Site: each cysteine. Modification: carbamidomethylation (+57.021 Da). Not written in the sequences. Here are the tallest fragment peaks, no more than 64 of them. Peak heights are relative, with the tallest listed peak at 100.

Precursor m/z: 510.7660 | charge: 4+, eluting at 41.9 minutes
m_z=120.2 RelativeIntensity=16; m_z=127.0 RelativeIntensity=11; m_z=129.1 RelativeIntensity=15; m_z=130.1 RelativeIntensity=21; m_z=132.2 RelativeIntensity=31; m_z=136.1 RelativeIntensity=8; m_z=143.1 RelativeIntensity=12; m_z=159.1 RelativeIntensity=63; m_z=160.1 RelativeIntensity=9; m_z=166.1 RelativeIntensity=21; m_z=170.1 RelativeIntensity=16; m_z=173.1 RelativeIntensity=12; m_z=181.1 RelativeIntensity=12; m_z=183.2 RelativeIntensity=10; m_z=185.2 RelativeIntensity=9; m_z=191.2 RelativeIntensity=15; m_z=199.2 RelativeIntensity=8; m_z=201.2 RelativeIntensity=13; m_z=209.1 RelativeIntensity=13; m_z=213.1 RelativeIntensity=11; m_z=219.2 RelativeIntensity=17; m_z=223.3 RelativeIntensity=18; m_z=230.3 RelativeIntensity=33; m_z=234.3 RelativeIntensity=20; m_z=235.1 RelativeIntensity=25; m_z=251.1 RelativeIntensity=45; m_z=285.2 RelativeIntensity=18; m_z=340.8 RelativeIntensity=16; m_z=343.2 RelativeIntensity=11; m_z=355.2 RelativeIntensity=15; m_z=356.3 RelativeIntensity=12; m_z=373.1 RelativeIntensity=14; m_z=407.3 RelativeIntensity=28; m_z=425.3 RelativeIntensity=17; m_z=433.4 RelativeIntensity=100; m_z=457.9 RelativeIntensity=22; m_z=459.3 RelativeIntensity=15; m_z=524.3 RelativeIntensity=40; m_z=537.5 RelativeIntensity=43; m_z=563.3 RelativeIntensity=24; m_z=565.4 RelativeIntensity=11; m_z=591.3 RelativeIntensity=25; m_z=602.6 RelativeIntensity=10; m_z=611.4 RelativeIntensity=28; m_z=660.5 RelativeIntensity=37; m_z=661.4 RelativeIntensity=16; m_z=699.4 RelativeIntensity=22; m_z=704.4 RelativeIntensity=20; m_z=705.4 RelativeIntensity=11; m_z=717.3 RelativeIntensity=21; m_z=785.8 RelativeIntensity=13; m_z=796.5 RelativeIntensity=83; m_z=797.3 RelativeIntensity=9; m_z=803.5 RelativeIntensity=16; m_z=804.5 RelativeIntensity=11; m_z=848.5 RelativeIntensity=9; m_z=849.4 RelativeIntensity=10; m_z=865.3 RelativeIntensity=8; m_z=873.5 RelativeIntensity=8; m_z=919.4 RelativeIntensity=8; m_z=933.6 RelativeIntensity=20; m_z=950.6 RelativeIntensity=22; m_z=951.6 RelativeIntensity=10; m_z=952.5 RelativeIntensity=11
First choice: WGLNHLVFHAPGHDQRR
Estimated confidence: 99%
Not ruled out: none
Modified residues: none
Formula: C92H134N32O22
Monoisotopic mass: 2039.0350 Da
Precursor error: -0.1 ppm
Share of listed intensity explained: 38%
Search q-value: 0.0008
Protein's organism: Mycolicibacterium smegmatis
Peaks accounted for: 459.3 [y3]; 230.3 [y3²⁺]; 865.3 [y7]; 433.4 [y7²⁺]; 537.5 [y9²⁺]; 660.5 [y11²⁺]; 717.3 [y12²⁺]; 785.8 [y13²⁺]; 524.3 [y13³⁺]; 933.6 [b16²⁺]; 919.4 [y8-NH3]; 591.3 [b5-NH3]; 704.4 [b6-NH3]; 803.5 [b7-NH3]; 120.2 [F immonium]; 159.1 [W immonium]; 705.4 [b6-NH3+i]

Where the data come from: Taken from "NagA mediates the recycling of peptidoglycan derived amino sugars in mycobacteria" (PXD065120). This one is from Mycolicibacterium smegmatis. The sample: material: whole cells; medium: Middlebrook 7H9; time: mid-exponential phase (OD600 0.8); genotype: wild type. Proteolysis was carried out with trypsin. The data come from Orbitrap Fusion. Expect fragment mass errors of up to 0.5 m/z.